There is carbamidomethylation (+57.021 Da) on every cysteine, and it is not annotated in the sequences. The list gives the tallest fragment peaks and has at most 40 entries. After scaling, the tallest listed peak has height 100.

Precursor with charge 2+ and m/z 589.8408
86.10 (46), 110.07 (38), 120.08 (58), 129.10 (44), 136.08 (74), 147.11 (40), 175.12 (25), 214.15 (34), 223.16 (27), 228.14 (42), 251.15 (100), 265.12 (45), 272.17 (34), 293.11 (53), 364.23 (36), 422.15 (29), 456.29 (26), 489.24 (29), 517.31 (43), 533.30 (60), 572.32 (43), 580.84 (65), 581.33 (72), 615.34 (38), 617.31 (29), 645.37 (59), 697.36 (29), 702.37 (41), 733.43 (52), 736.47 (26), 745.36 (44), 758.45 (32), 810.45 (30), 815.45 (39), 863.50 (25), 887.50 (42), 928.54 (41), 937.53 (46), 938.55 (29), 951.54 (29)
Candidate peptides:
1. LHLLSPLEEK (very high)
Mods: none | Formula: C54H91N13O16 | Calculated monoisotopic mass: 1177.6707 Da | Precursor mass error: -3.1 ppm | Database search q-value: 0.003
Fragment assignments: b2 (251.15); prec-NH3++ (581.33); prec-H2O++ (580.84); y9++ (533.30); L/I immonium (86.10); y1-H2O (129.10); y6 (702.37); y8 (928.54); y1 (147.11); y7 (815.45); H immonium (110.07); y5 (615.34); b3 (364.23); a2 (223.16)
Further peaks fit a co-eluting peptide: YEELQITAGR, 2+, precursor 590.30. Ions: y1 (175.12); b2 (293.11); b3 (422.15); y5 (517.31); y6 (645.37); y7 (758.45); y8 (887.50)

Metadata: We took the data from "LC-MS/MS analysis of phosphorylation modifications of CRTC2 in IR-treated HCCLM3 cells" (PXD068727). The material is from Homo sapiens. Experimental condition: strain: HCCLM3; material: cells; treatment: ionizing irradiation; extract: CRTC2 pull-down, tryptic digest. For digestion, trypsin was used. For these measurements the instrument was Orbitrap Eclipse and fragmentation was done by HCD.